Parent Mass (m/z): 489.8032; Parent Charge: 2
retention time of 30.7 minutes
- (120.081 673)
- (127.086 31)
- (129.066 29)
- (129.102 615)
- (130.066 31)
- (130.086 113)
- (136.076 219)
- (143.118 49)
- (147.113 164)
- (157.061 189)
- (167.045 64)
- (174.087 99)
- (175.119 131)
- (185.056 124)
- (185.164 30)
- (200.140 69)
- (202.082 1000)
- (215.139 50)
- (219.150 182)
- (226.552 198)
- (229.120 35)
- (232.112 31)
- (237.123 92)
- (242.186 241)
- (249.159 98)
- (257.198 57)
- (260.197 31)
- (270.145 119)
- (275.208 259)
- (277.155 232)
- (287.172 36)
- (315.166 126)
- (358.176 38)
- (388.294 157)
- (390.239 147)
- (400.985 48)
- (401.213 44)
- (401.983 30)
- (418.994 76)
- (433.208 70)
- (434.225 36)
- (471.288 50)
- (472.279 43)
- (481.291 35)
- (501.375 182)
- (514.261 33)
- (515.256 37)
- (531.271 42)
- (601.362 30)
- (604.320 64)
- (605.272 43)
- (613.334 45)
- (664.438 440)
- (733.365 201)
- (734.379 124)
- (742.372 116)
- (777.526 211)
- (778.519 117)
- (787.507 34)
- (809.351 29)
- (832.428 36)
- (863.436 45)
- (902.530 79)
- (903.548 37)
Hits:
1. SNIYILKK (confidence 0.70)
2. SNIYIIKK (confidence 0.25)
Leucine and isoleucine cannot be told apart here.
Neutral mass: 977.592 Da
Identified fragments (first sequence):
y(1)	147.113
y(2)	275.208
y(3)	388.294
y(4)	501.375
y(5)	664.438
y(6)	777.526
b(2)	202.082
b(3)	315.166
y(1)-H2O	129.102
y(1)-NH3	130.086
y(2)-H2O	257.198
b(2)-NH3	185.056
a(2)	174.087
a(3)	287.172
precursor-NH3^2	481.291
internal IYI	390.239
Y immonium	136.076

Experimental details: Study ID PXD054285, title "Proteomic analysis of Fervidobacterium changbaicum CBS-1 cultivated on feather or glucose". Origin (species): Fervidobacterium changbaicum. The sample: strain: CBS-1; genome: CP026721. Protease used: trypsin. For these measurements the instrument was Orbitrap Exploris 480.